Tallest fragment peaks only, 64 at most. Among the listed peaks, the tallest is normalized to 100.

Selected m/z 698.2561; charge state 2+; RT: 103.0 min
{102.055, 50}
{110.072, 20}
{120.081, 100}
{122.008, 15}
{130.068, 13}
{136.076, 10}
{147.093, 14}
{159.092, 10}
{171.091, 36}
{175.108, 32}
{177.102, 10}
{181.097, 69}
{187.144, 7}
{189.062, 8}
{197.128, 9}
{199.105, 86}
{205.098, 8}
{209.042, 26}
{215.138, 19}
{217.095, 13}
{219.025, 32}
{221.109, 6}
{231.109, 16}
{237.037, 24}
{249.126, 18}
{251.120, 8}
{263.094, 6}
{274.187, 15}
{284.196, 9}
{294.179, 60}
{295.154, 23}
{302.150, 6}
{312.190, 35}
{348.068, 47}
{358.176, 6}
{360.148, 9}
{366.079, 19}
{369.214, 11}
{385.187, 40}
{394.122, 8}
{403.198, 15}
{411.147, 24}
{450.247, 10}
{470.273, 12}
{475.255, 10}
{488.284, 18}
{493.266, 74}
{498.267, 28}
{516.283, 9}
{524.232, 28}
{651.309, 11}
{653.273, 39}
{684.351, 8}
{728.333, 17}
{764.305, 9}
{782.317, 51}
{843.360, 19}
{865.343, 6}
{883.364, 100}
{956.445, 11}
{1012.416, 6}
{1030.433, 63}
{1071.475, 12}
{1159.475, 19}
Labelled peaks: 411.147 (y(3) +C[Methylthio]SR), 524.232 (y(4) +I), 653.273 (y(5) +E), 782.317 (y(6) +E), 883.364 (y(7) +T), 1030.433 (y(8) +F), 1159.475 (y(9) +E), 237.037 (b(2) +C[Methylthio]S), 366.079 (b(3) +E), 394.122 (y(3)-NH3), 764.305 (y(6)-H2O), 1012.416 (y(8)-H2O), 219.025 (b(2)-H2O), 348.068 (b(3)-H2O), 122.008 (a(1)), 209.042 (a(2)), 102.055 (immonium E), 120.081 (immonium F)
Top hit: C[Methylthio]SEFTEEIC[Methylthio]SR
Assignment confidence: 99%
Lower-ranked matches: nothing close
Theoretical neutral mass: 1394.4975 Da

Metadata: Species of origin: Gallus gallus. The protease here was trypsin. Analysis was carried out on Q Exactive.